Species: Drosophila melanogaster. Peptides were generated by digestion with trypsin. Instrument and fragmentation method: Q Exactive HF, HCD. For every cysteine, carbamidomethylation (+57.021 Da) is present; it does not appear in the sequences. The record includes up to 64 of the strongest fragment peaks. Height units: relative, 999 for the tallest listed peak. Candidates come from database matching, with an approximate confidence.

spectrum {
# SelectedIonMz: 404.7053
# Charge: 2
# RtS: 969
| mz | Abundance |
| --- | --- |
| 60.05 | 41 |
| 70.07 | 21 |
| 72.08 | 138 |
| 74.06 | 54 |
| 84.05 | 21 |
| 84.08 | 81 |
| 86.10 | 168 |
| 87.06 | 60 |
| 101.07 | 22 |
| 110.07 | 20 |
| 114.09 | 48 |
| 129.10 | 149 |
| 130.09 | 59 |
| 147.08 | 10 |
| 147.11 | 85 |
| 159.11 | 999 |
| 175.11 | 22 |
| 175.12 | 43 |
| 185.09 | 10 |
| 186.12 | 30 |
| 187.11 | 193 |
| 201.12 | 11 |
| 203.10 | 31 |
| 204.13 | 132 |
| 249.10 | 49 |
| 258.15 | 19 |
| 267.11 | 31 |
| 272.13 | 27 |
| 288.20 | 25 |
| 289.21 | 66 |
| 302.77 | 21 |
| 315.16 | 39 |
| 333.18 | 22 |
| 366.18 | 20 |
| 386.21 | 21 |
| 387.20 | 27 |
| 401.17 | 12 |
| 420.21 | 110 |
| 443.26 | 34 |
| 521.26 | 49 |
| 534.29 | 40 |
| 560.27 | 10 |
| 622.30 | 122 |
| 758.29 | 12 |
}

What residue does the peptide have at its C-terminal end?
Lysine, symbol K.

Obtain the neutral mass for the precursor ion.
(m/z − 1.00728) × 2 = 807.396 Da.

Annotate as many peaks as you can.
147.11 is y_1 +K, 204.13 is y_2 +G, 333.18 is y_3 +E, 420.21 is y_4 +S, 521.26 is y_5 +T, 622.30 is y_6 +T, 187.11 is b_2 +SV, 129.10 is y_1-H2O, 130.09 is y_1-NH3, 186.12 is y_2-H2O, 315.16 is y_3-H2O, 60.05 is a_1, 159.11 is a_2, 175.11 is TT-CO internal, 185.09 is TT-H2O internal, 201.12 is VT internal, 203.10 is TT internal, 72.08 is V immonium, 74.06 is T immonium, 84.05 is E-H2O immonium, 84.08 is K-NH3 immonium

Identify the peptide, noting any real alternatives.
1) SVTTSEGK, confident, 99%

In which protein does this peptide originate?
LD44267p (Dmel\CG1105, Q9VI53), residues 57 to 64.

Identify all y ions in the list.
y1, y2, y3, y4, y5 and y6.

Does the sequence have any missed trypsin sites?
None.

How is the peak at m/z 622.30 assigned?
m/z 622.30 is assigned as y_6, that is, the last 6 residues (TTSEGK), charge 1+.